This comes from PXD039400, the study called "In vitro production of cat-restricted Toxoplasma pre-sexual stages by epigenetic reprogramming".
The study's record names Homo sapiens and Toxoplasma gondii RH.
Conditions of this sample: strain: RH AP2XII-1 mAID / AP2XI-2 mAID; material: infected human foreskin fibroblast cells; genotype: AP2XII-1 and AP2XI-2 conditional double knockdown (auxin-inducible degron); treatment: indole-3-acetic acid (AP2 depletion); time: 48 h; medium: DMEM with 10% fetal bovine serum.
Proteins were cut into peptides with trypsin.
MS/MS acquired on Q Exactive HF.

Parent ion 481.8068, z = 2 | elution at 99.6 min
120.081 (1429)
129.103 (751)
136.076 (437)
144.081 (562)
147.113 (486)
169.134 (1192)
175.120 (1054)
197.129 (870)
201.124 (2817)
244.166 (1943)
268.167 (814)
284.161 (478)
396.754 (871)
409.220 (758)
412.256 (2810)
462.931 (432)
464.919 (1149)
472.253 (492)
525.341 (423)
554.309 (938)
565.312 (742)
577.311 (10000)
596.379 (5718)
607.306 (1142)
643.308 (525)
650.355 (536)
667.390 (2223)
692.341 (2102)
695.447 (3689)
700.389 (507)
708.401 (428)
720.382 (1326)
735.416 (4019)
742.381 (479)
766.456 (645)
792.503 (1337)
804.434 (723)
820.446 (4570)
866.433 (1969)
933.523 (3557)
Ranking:
1. GLPVALPAPK (almost certain)
Monoisotopic mass: 961.5961 Da | Explained intensity: 28% | Cleavages seen: 7 of 9 | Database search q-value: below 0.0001 | Order taken from the database: G1-L2, P7-A8
Explained peaks:
y1: 147.11
y2: 244.17
y4: 412.26
y5: 525.34
y6: 596.38
y7: 695.45
y8: 792.50
y8^2: 396.75
b3: 268.17
y1-H2O: 129.10